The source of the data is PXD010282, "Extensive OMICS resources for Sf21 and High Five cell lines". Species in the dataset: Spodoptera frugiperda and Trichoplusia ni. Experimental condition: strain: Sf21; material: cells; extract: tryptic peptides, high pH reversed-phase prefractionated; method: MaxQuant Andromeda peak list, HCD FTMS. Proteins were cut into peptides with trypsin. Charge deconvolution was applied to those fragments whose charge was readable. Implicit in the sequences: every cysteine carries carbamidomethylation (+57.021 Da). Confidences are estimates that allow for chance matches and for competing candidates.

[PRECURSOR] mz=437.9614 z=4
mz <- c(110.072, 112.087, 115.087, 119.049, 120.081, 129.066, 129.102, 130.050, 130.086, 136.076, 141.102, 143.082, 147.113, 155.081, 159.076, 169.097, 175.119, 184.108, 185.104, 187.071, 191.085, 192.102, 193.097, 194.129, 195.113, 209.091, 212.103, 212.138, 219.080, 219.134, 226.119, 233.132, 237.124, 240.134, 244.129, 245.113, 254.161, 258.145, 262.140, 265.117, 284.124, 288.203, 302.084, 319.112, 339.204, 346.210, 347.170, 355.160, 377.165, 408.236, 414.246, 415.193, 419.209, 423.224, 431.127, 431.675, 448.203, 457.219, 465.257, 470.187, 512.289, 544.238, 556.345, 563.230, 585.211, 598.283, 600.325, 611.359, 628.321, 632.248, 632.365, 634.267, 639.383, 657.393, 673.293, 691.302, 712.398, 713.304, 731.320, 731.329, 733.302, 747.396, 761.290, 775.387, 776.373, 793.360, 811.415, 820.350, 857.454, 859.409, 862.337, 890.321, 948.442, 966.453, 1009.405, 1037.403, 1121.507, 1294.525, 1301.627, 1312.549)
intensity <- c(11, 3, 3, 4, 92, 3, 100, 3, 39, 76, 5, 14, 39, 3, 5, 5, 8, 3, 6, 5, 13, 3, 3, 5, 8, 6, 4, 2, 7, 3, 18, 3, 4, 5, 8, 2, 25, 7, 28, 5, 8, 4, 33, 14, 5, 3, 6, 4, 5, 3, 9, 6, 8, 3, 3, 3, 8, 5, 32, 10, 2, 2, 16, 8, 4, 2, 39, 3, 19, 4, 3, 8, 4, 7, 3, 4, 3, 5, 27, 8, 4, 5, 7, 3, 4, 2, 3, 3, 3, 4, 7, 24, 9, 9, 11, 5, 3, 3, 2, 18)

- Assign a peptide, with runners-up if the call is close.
  PRPGGYFDKPADADDK
Reliability: very strong
Not ruled out: n/a

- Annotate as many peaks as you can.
  129.102 is y1-H2O | 120.081 is Imm-F | 136.076 is Imm-Y | 130.086 is y1-NH3 | 147.113 is y1 | 600.325 is a6 | 465.257 is b5 | 262.140 is y2 | 731.320 is y7 | 254.161 is b2 | 628.321 is b6 | 470.187 is PADAD internal | 634.267 is y6 | 284.124 is PAD internal | 244.129 is y2-H2O | 448.203 is y4 | 563.230 is y5 | 159.076 is AD-CO internal | 747.396 is a7 | 169.097 is PA internal | 187.071 is AD internal | 141.102 is PA-CO internal | 377.165 is y3 | 713.304 is y7-H2O | 691.302 is y13-NH3++ | 212.103 is PGG internal | 585.211 is PADADD internal | 355.160 is PADA internal | 859.409 is y8 | 155.081 is PG internal | 1121.507 is y10 | 233.132 is b5++ | 775.387 is b7 | 408.236 is b4 | 112.087 is Imm-R-NH3 | 245.113 is y2-NH3 | 1301.627 is b12

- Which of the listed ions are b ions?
  b2, b4, b5, b6, b7 and b12.

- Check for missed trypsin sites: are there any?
  No missed sites.